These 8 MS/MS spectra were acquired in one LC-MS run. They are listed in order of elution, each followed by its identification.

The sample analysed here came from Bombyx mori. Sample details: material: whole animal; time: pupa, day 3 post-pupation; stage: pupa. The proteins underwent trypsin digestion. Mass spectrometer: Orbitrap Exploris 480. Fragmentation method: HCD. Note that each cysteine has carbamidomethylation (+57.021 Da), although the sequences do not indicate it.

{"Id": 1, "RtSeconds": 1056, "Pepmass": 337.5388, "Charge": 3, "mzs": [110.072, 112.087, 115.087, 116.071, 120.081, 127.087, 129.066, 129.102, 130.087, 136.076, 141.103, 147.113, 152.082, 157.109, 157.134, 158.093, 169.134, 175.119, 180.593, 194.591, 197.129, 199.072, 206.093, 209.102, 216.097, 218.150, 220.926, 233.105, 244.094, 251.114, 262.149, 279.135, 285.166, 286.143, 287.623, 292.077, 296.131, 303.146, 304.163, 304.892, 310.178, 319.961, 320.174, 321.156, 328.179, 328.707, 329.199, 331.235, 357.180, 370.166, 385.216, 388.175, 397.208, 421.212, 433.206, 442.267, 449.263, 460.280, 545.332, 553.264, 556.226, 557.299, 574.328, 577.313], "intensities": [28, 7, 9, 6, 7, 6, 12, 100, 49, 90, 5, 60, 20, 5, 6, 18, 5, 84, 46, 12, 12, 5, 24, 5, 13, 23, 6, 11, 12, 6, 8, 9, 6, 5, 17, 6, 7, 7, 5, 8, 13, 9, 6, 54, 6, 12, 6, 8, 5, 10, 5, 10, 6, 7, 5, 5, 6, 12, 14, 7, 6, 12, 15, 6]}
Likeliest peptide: IKGPADKGPK
Confidence: 90%
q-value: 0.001
Protein match: Thioredoxin (732882, Q1HQB0)
Protein positions: 182-191
Precursor neutral mass: 1009.595 Da
Order not fixed by the main ion series: G3-P9
Peak identities:
ion	m/z
y1-H2O	129.102
y1-NH3	130.087
b3-H2O++	141.103
y1	147.113
y8++	385.216
y9++	449.263

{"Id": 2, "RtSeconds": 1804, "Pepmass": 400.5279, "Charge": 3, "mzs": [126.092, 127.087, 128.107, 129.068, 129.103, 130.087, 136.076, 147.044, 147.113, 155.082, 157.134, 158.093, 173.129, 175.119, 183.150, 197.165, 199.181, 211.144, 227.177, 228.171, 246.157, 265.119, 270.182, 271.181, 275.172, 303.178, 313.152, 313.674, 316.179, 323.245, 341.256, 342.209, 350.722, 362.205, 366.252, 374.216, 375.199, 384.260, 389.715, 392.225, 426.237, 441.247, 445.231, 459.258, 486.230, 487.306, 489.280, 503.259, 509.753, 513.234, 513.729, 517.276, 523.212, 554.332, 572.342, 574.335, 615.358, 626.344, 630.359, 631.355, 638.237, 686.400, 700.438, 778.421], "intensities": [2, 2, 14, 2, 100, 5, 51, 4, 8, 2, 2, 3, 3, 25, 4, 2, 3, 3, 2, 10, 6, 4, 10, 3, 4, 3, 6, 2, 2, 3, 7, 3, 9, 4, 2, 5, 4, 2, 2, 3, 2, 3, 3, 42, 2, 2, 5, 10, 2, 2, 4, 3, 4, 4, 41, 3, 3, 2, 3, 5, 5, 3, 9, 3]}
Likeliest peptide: YEEFKQEAR
Confidence: 99%
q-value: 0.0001
Precursor neutral mass: 1198.562 Da
Order not fixed by the main ion series: Y1-E3
Peak identities:
ion	m/z
immonium Y	136.076
y1-NH3	158.093
y1	175.119
y2	246.157
a2	265.119
y5++	316.179
y3	375.199
y6++	389.715
y7-H2O++	445.231
y4-NH3	486.230
y4	503.259
y8-H2O++	509.753
b8++	513.234
y5	631.355
y6	778.421

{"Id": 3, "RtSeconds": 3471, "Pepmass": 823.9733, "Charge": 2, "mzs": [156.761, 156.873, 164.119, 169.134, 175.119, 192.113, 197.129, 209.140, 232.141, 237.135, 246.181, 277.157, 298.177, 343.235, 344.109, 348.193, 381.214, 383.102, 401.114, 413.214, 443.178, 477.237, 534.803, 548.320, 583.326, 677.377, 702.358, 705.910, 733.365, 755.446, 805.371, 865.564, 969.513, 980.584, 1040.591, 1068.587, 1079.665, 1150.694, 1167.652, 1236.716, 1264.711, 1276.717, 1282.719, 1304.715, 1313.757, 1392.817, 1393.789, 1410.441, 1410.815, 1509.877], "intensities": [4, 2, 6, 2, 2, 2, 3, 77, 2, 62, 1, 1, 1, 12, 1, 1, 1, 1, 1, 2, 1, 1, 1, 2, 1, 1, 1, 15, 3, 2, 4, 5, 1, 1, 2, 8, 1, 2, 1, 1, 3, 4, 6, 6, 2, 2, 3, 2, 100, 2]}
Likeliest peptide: HVPYAVDRPVAVPVK
Confidence: 99%
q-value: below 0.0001
Protein match: Putative cuticle protein (BmorCPG13, C0H6E0)
Protein positions: 296-310
Precursor neutral mass: 1645.932 Da
Order not fixed by the main ion series: R8-V12, V14-K15
Peak identities:
ion	m/z
internal VP-CO	169.134
internal VP	197.129
a2	209.140
b2	237.135
y2	246.181
y3	343.235
internal PYAVDR	702.358
y13++	705.910
y14++	755.446
y8	865.564
y9	980.584
y10	1079.665
y11	1150.694
a12	1276.717
b12	1304.715
y12	1313.757
y13-H2O	1392.817
y13-NH3	1393.789
y13	1410.815
y14	1509.877

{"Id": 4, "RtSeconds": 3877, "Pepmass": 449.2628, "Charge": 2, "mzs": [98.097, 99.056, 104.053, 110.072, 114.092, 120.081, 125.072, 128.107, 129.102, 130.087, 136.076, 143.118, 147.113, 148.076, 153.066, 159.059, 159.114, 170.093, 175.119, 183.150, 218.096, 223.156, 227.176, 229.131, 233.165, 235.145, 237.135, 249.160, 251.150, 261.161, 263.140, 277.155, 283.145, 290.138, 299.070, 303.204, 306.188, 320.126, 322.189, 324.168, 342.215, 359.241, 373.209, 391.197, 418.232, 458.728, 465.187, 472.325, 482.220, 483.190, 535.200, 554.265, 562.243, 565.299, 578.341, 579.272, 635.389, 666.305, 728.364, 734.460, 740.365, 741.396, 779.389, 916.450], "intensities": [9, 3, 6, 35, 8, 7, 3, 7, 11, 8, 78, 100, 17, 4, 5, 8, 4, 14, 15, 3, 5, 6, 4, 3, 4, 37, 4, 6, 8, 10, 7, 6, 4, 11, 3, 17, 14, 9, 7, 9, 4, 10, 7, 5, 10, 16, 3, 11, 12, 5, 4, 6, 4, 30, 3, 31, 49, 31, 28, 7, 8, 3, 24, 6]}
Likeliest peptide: YVYIIAR
Confidence: 99%
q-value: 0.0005
Protein match: Uncharacterized protein (101744156, A0A8R2AS30)
Protein positions: 121-127
Precursor neutral mass: 896.511 Da
Order not fixed by the main ion series: I5-A6
Peak identities:
ion	m/z
immonium Y	136.076
y1	175.119
y2-NH3	229.131
a2	235.145
b2	263.140
y3-NH3	342.215
y3	359.241
y4	472.325
y5	635.389
y6	734.460

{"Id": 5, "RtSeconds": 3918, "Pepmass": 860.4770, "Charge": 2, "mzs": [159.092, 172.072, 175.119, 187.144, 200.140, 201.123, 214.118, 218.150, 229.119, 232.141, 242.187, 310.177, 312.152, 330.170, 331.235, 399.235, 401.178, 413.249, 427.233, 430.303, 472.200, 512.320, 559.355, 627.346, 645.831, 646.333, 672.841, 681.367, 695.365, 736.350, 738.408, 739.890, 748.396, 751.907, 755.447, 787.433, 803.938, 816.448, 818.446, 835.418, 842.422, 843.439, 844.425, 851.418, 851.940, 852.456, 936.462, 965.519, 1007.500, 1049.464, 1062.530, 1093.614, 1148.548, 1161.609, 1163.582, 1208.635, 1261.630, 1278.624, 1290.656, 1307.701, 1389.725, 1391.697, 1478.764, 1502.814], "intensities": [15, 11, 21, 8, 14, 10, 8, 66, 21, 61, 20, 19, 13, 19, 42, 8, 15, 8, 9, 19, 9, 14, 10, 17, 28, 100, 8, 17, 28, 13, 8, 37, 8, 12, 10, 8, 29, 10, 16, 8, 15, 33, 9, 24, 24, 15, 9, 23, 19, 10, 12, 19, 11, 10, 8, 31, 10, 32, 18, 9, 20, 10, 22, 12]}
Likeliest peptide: IKGNVDKFCVEVLAK
Confidence: 99%
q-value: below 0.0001
Precursor neutral mass: 1718.939 Da
Order not fixed by the main ion series: G3-N4
Peak identities:
ion	m/z
internal GN	172.072
y2-H2O	200.140
y2-NH3	201.123
internal NV	214.118
y2	218.150
internal VE	229.119
b2	242.187
y3	331.235
internal KGNV	399.235
b4	413.249
y4	430.303
b5	512.320
b6	627.346
b11++	645.831
b12++	695.365
b7-NH3	738.408
y13++	739.890
b13++	751.907
b7	755.447
b14++	787.433
y14++	803.938
y7	818.446
y8	965.519
b9	1062.530
y9	1093.614
b10	1161.609
y10	1208.635
b11	1290.656
y11	1307.701
b12	1389.725
y13	1478.764
b13	1502.814

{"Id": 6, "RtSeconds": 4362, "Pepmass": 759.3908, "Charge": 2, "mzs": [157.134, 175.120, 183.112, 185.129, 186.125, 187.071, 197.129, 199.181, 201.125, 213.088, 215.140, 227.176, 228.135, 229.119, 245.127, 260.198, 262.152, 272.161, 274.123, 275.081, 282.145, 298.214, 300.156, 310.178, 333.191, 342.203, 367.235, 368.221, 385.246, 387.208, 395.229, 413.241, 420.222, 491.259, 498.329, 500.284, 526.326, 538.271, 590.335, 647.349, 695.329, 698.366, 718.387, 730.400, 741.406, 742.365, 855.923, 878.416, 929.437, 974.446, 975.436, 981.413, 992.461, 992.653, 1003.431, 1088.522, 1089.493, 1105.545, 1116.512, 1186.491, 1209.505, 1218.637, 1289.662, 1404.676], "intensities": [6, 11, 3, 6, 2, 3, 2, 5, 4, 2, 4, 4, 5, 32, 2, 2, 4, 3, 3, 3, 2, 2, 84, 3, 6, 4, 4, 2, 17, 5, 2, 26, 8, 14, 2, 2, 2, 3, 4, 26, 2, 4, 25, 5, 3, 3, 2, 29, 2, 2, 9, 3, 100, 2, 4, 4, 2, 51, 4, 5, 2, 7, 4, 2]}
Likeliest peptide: LDALINCAGVASASR
Confidence: 99%
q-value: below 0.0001
Protein match: 3-hydroxyacyl-CoA dehydrogenase type-2 (732961, Q1HPX9)
Protein positions: 79-93
Precursor neutral mass: 1516.767 Da
Order not fixed by the main ion series: L1-D2, G9-V10
Peak identities:
ion	m/z
internal AL-CO	157.134
y1	175.120
internal AL	185.129
internal DA	187.071
internal LI-CO	199.181
a2	201.125
internal LI	227.176
internal IN	228.135
b2	229.119
y2-NH3	245.127
y2	262.152
a3	272.161
internal NC	275.081
b3-H2O	282.145
internal ALI	298.214
b3	300.156
y3	333.191
a4	385.246
b4-H2O	395.229
b4	413.241
y4	420.222
y5	491.259
a5	498.329
b5	526.326
y7	647.349
y8	718.387
y9	878.416
y10-H2O	974.446
y10-NH3	975.436
y10	992.461
y11-NH3	1088.522
y11	1105.545
y12	1218.637
y13	1289.662

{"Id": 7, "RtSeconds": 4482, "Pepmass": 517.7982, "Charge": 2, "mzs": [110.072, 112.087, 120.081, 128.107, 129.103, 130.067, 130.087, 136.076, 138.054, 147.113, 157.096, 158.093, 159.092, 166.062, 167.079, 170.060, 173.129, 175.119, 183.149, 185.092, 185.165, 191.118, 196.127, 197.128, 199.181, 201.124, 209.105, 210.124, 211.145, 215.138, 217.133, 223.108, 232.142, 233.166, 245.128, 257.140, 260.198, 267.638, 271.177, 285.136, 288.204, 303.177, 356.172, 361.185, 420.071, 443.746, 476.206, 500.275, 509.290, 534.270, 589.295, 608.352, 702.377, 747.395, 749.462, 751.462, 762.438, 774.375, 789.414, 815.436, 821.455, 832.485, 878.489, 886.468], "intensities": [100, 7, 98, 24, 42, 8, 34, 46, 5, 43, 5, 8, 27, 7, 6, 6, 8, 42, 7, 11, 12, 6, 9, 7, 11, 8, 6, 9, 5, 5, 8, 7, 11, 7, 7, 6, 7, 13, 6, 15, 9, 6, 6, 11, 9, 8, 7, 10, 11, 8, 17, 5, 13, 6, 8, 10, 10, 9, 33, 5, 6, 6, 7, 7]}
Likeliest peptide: RGWVTFLR
Confidence: 98%
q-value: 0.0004
Precursor neutral mass: 1033.582 Da
Order not fixed by the main ion series: G2-F6
Peak identities:
ion	m/z
immonium R-NH3	112.087
immonium F	120.081
y1-NH3	158.093
immonium W	159.092
y1	175.119
y2-NH3	271.177
y2	288.204
prec-NH3++	509.290
internal WVTF	534.270
b6	747.395
y7	878.489

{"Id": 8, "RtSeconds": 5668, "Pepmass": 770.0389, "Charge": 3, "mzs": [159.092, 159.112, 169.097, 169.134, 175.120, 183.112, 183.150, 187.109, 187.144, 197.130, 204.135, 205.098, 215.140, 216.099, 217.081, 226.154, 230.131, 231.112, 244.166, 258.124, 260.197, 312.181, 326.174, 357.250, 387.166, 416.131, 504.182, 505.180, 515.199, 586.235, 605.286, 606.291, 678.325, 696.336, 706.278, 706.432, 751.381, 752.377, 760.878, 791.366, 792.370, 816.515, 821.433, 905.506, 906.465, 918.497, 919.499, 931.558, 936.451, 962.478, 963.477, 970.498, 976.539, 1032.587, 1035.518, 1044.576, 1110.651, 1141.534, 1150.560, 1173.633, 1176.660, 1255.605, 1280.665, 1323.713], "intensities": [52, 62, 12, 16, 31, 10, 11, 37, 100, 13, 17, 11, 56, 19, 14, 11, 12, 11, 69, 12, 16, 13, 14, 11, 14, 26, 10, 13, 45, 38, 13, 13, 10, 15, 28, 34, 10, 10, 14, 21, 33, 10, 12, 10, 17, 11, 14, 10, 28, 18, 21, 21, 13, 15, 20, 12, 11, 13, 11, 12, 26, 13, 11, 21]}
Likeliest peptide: SVSQPVETGTASEVDYDWLPK
Confidence: 90%
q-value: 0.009
Protein match: Translocon-associated protein subunit alpha (778461, A0A8R2QW39)
Protein positions: 230-250
Precursor neutral mass: 2307.095 Da
Order not fixed by the main ion series: S1-V2, S3-E7, T8-E13, Y16-W18, P20-K21
Peak identities:
ion	m/z
immonium W	159.092
a2	159.112
b2-H2O	169.097
b2	187.109
y2-H2O	226.154
y2	244.166
internal PVE	326.174
y3	357.250
y14++	791.366
y6	821.433
y7	936.451
y8	1035.518